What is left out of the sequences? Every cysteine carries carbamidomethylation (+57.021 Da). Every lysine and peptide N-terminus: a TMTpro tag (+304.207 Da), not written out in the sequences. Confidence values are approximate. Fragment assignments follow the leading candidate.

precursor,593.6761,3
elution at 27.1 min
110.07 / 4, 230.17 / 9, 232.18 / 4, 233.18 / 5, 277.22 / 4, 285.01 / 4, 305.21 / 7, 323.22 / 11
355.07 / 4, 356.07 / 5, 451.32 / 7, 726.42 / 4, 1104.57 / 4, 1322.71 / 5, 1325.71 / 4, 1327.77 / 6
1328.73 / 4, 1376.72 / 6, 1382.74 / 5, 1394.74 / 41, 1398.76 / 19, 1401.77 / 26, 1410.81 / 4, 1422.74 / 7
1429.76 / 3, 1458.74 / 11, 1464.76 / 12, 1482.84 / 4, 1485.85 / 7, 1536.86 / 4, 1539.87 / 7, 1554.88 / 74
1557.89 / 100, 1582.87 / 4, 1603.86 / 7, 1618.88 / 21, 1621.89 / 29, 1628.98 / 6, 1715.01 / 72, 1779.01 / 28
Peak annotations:
305.21: tag ion
451.32: y1+
1327.77: y6+
1779.01: prec+
Call: M[Oxidation]GKEEEK (90%)
Elemental formula: C58[13C]21H134N12[15N]6O24S | Calculated mass: 1778.0066 Da | Precursor error: -0.1 ppm | Intensity explained: 8% | Bonds covered: 2 of 6 | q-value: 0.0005 | Species: Rattus norvegicus | Precursor neutral mass: 1778.006 Da

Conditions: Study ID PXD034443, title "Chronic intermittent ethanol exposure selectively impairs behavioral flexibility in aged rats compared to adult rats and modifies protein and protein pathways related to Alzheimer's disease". Sample from Rattus norvegicus. Proteins were subjected to digestion with trypsin. MS instrument: Q Exactive HF.